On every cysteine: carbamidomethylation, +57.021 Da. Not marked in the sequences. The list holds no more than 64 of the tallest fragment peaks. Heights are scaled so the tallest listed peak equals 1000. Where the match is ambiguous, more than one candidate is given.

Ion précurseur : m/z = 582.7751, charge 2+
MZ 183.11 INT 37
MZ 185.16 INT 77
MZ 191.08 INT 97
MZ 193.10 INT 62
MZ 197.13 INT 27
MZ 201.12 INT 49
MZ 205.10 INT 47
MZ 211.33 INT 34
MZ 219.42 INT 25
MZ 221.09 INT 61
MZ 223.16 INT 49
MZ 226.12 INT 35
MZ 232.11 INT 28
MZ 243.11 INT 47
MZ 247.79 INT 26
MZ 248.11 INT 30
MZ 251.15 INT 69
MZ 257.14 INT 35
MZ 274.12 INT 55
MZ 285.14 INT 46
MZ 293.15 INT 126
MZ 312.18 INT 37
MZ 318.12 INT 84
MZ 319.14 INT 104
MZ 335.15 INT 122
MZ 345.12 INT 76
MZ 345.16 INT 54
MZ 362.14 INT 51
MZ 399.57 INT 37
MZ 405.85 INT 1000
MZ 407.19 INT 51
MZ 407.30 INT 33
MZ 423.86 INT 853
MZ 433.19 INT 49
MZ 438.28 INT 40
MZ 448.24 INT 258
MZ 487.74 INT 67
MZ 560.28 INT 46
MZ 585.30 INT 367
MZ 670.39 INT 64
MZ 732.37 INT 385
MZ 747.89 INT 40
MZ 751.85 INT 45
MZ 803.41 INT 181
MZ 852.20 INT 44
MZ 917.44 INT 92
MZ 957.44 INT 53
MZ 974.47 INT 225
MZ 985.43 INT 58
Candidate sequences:
1. (+43.01)-FGNAFHLCR | good
PTMs: carbamylation on the N-terminus
Monoisotopic mass: 1163.5294 Da
Mass error: +5.3 ppm
Backbone bonds with an ion: 7 of 8
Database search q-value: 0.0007
Source protein: Pre-mRNA-processing-splicing factor 8 (PRPF8, Q6P2Q9)
Species: Homo sapiens
Observed mass: 1163.536 Da
Order taken from the database: C8-R9
Labelled peaks: [(191.08, "b1"), (223.16, "int. HL-CO"), (243.11, "int. GNA"), (248.11, "b2"), (251.15, "int. HL"), (257.14, "int. FH-CO"), (285.14, "int. FH"), (293.15, "y4²⁺"), (318.12, "y2-NH3"), (335.15, "y2"), (345.12, "b3-NH3"), (362.14, "b3"), (407.19, "b7-NH3²⁺"), (433.19, "b4"), (448.24, "y3"), (487.74, "y8²⁺"), (585.30, "y4"), (732.37, "y5"), (803.41, "y6"), (917.44, "y7"), (957.44, "y8-NH3"), (974.47, "y8")]

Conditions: In terms of species, the sample is from Homo sapiens. The sample: strain: HEK293 stably expressing dCas9BAP and BirA; material: crosslinked chromatin; treatment: no guide (dCas9 alone); extract: streptavidin pull-down of biotinylated dCas9 (CAPTURE). enzyme=trypsin. Instrument = Q Exactive; fragmentation = HCD.